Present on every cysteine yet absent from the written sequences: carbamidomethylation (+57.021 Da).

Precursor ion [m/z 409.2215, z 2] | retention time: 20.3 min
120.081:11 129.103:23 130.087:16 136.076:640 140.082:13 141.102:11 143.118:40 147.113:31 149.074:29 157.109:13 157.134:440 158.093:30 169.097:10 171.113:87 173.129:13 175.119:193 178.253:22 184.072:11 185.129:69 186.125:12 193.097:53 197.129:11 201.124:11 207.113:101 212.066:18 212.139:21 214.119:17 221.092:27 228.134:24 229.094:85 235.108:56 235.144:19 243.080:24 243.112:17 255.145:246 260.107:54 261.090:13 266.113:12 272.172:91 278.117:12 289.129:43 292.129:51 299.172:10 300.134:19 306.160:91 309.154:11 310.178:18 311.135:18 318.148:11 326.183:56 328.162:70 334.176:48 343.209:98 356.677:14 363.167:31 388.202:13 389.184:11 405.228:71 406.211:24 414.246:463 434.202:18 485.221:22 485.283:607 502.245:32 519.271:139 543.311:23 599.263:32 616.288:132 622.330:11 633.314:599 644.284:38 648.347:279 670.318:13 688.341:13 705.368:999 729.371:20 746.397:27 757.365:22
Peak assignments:
| m/z | ion |
|---|---|
| 175.12 | y1+ |
| 306.16 | y2+ |
| 405.23 | y3+ |
| 519.27 | y4+ |
| 633.31 | y5+ |
| 746.40 | y6+ |
| 185.13 | b2+ |
| 299.17 | b3+ |
| 157.11 | y1-H2O+ |
| 158.09 | y1-NH3+ |
| 388.20 | y3-NH3+ |
| 502.25 | y4-NH3+ |
| 616.29 | y5-NH3+ |
| 729.37 | y6-NH3+ |
| 157.13 | a2+ |
| 328.16 | int(NNV) |
Top hit: ALNNVMR (99%)
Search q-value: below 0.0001

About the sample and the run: Biological source: Moorella thermoacetica ATCC 39073. Sample details: strain: ATCC 39073. The proteins underwent trypsin digestion. Fragmentation by HCD; spectra measured on Orbitrap Fusion Lumos.